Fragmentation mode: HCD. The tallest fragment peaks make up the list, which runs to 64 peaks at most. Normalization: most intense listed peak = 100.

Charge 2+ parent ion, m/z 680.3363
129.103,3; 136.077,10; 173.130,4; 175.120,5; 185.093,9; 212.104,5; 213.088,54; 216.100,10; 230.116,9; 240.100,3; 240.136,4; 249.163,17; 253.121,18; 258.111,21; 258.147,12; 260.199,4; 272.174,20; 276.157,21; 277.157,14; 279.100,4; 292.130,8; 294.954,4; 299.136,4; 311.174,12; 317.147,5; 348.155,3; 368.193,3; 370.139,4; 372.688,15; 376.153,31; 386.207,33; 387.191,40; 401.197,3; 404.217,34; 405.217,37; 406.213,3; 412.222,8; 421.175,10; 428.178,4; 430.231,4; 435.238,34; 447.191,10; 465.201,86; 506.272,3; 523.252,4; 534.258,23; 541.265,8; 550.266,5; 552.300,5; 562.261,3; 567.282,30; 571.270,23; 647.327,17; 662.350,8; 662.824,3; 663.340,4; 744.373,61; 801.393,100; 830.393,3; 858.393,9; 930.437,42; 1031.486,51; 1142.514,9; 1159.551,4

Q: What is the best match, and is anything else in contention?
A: LSQTQ(+0.98)GPPDYPR, confident, 99%

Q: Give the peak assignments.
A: 175.120 y1 | 272.174 y2 | 435.238 y3 | 550.266 y4 | 744.373 y6 | 372.688 y6^2 | 801.393 y7 | 401.197 y7^2 | 930.437 y8 | 1031.486 y9 | 1159.551 y10 | 430.231 b4 | 1142.514 y10-NH3 | 571.270 y10-H2O^2 | 311.174 b3-H2O | 412.222 b4-H2O | 541.265 b5-H2O | 173.130 a2 | 185.093 int. PD-CO | 212.104 int. QT-H2O | 213.088 int. PD | 216.100 int. SQ | 230.116 int. QT | 279.100 int. DY | 299.136 int. SQT-H2O | 317.147 int. SQT | 376.153 int. PDY | 136.077 imm(Y)

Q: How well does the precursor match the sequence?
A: With a calculated m/z of 680.3306, the error comes to +8.4 ppm.

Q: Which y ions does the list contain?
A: y1, y2, y3, y4, y6, y7, y8, y9 and y10.